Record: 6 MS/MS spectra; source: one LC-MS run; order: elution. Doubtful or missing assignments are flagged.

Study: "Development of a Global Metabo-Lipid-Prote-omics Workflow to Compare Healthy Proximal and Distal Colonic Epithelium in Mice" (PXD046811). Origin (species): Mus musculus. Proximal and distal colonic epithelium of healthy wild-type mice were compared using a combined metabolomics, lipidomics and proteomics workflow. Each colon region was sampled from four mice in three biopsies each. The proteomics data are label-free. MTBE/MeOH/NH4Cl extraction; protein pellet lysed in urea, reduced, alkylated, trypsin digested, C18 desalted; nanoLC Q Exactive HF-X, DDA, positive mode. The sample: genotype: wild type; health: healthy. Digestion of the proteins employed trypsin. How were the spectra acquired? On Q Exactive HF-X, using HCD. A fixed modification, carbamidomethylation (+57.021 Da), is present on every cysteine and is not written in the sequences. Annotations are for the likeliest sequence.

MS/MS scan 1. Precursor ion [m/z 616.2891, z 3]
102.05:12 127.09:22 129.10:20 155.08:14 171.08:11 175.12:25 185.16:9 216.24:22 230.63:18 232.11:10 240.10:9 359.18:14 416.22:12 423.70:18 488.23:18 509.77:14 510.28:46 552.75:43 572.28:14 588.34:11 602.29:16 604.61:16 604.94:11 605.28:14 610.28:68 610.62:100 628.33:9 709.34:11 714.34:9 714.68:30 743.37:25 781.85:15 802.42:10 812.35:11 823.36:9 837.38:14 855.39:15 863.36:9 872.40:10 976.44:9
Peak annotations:
y1 +R: 175.12
y3++ +RE: 230.63
y5++ +QE: 359.18
y6++ +E: 423.70
y7++ +E: 488.23
y8++ +E: 552.75
y12++: 781.85
b5: 628.33
b6 +D: 743.37
b7 +E: 872.40
y4-NH3: 572.28
b7-NH3: 855.39
precursor-H2O+++: 610.28
precursor-NH3+++: 610.62
Imm-E: 102.05
Leading candidate: QRTLEDEEEQERER, probability 0.99
Mods: none; Order taken from the database: Q1-R2, T3-E5, Q10-E11, R12-E13

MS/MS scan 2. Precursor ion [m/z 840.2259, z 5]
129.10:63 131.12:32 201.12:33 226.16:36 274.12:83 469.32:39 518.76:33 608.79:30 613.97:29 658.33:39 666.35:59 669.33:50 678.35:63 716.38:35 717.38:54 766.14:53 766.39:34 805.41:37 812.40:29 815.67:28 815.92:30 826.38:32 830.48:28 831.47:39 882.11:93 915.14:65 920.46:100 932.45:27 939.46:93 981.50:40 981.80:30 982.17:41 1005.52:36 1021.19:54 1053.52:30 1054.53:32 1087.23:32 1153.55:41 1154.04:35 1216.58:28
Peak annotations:
y6: 678.35
y9 +SCK: 1053.52
y10 +Y: 1216.58
y10++: 608.79
y11++ +V: 658.33
y16++: 920.46
y16+++: 613.97
y20++: 1153.55
y23+++ +PLK: 882.11
y24+++ +V: 915.14
y27+++ +ATV: 1005.52
y28+++ +F: 1054.53
b2 +IC: 274.12
b7: 826.38
b8 +L: 939.46
b9++ +P: 518.76
b12-H2O++: 669.33
int TV: 201.12
int PK: 226.16
int PKPDDL: 666.35
Leading candidate: ICPKPDDLPFATVVPLKTSYDPGEQIVYSCKPGYVSR, probability 0.90
Mods: only the fixed ones; Order taken from the database: I1-C2, P3-D7, A11-V13, P15-K17, T18-D21, P22-I26, S29-K31, P32-R37

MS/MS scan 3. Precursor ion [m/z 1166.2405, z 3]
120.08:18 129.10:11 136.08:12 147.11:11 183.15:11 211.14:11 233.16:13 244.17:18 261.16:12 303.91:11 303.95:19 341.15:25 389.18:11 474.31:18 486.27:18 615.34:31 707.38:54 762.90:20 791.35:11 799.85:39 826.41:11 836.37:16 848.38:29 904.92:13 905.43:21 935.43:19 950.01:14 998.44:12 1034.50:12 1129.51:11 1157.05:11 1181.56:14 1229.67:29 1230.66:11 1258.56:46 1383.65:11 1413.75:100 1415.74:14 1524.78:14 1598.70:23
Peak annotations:
y1 +K: 147.11
y4 +AQK: 474.31
y11: 1229.67
y11++: 615.34
y13 +PS: 1413.75
y13++: 707.38
y17++: 950.01
b2 +FI: 261.16
b9: 1129.51
b10 +E: 1258.56
b13 +PEN: 1598.70
b13++: 799.85
b14++ +P: 848.38
b15++ +L: 904.92
y1-H2O: 129.10
y14-NH3: 1524.78
y14-NH3++: 762.90
a2: 233.16
int PL-CO: 183.15
int PL: 211.14
int PEN: 341.15
Imm-F: 120.08
b15++ iso1: 905.43
Leading candidate: FILDGWHEMEPENPLFQPSPSMNNLVAQKK, probability 0.90
Mods: none; Order taken from the database: F1-I2, L3-M9, P11-N13, F16-Q17, P18-S19, P20-V26, A27-K29

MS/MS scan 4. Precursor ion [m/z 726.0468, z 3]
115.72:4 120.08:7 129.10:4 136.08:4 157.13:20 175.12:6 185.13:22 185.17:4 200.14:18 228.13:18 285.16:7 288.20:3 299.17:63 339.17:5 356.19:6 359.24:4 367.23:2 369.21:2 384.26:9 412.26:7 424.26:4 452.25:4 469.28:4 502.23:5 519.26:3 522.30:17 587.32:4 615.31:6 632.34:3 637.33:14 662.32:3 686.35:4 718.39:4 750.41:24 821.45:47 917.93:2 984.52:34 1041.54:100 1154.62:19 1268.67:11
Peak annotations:
y1-H2O: 129.10
y3-NH3++: 200.14
Imm-F: 120.08
Imm-Y: 136.08
Leading candidate: KNVLLPECFYSFFDLRK, probability 0.60; PPHYLESRVEAFLITM[+15.9949]EK, probability 0.05
The fragments do not clearly separate these candidates.
Looks chimeric with: ALNLGYALDYALR/2 at m/z 726.89, with y1 175.12, b2 185.13, y2 288.20, b3 299.17, y3 359.24, b4 412.26, b5 469.28, y4 522.30, b6 632.34, y5 637.33, y6 750.41, y7 821.45, y8 984.52, y9 1041.54, y10 1154.62, y11 1268.67

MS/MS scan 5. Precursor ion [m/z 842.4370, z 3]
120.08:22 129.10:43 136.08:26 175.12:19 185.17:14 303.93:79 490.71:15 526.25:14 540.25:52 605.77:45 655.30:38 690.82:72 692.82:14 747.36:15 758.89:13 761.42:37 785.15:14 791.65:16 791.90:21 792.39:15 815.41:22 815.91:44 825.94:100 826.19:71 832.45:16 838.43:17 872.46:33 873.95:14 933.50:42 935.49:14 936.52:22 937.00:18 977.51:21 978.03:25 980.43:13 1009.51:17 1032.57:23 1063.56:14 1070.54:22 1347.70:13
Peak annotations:
y7: 761.42
y8 +A: 832.45
y9 +T: 933.50
y10 +V: 1032.57
b9: 980.43
b9++: 490.71
b10++ +V: 540.25
b11++ +M: 605.77
b12++ +V: 655.30
b13++ +A: 690.82
b14++ +L: 747.36
y1-H2O: 129.10
Imm-F: 120.08
Leading candidate: GDLSGHFEHVMVALVTAPALFDAK, probability 0.90
Mods: none; Order taken from the database: G1-H9, P18-K24

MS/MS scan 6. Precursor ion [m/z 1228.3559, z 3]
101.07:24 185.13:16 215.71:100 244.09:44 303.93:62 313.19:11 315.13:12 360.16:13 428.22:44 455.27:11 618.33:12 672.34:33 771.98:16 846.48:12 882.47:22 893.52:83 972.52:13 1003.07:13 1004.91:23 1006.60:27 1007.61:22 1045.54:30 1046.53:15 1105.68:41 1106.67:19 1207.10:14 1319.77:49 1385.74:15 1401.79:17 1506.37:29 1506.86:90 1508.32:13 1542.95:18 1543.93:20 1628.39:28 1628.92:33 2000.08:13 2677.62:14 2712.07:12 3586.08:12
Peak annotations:
y8: 893.52
y10 +VL: 1105.68
y14: 1542.95
y14++: 771.98
y24++: 1319.77
y27++ +PLY: 1506.37
b2 +LA: 185.13
b3 +Q: 313.19
b4 +D: 428.22
b6 +PF: 672.34
b8 +PL: 882.47
b9 +Y: 1045.54
int QD: 244.09
int AQD: 315.13
int DPF: 360.16
int PFPL: 455.27
int PFPLY: 618.33
Imm-Q: 101.07
Leading candidate: LAQDPFPLYPGELLEKDITPLQVVLPNTALHLK, probability 0.90
Mods: none; Order taken from the database: L1-A2, P5-F6, P7-L8, P10-T19, P20-V23, V24-L25, P26-K33